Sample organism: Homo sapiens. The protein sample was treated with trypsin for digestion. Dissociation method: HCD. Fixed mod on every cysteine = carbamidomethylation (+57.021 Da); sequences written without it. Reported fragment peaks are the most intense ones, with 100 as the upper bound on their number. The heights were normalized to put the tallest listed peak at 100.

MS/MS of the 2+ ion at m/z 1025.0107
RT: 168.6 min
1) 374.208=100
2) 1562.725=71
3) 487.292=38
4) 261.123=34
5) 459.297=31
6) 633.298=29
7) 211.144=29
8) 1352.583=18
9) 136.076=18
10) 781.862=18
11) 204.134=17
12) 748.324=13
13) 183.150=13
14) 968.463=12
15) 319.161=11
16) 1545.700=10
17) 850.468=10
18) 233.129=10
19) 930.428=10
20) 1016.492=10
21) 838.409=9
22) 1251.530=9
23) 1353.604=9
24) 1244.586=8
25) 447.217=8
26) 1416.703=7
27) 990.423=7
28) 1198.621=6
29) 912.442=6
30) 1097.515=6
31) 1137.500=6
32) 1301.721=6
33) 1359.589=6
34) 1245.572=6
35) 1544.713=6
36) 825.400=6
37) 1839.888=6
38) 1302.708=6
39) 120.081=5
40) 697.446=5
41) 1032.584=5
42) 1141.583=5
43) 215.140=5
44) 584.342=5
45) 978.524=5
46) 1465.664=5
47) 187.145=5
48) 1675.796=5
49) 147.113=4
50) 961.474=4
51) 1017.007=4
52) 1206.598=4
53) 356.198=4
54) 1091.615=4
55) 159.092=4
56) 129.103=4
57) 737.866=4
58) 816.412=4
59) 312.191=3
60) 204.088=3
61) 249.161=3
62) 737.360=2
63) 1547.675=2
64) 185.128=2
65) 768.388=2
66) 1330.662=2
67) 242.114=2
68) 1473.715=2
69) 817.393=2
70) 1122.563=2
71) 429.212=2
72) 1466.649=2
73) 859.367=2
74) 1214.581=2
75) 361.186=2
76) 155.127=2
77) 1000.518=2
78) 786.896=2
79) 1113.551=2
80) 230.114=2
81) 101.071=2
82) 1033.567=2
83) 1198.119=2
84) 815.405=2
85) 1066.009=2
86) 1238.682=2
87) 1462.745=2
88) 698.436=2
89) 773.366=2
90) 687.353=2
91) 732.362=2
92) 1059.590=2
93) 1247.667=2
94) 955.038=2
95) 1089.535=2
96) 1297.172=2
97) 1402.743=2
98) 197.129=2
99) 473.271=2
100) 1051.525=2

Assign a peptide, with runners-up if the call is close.
1. IPYLPITNFNQN[Deamidated]WQDGK (prob. 99%)

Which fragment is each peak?
  101.071 imm(Q)
  120.081 imm(F)
  129.103 y1-H2O
  136.076 imm(Y)
  147.113 y1
  159.092 imm(W)
  183.150 a2
  187.145 internal-IT-CO
  197.129 internal-IT-H2O
  204.134 y2
  211.144 b2
  215.140 internal-IT
  233.129 internal-PY-CO
  261.123 internal-PY
  312.191 internal-PIT
  319.161 y3
  356.198 b3-H2O
  374.208 b3
  429.212 y4-H2O
  447.217 y4
  459.297 a4
  487.292 b4
  584.342 b5
  633.298 y5
  748.324 y6
  781.862 y13 2+
  838.409 y14 2+
  859.367 y7-NH3
  968.463 y16 2+
  990.423 y8
  1016.492 precursor-NH3 2+
  1059.590 b9
  1137.500 y9
  1251.530 y10
  1352.583 y11
  1416.703 b12
  1465.664 y12
  1544.713 y13-H2O
  1545.700 y13-NH3
  1562.725 y13
  1675.796 y14

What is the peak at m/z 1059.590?
The ion b9 accounts for m/z 1059.590: the first 9 residues (IPYLPITNF), charge 1+.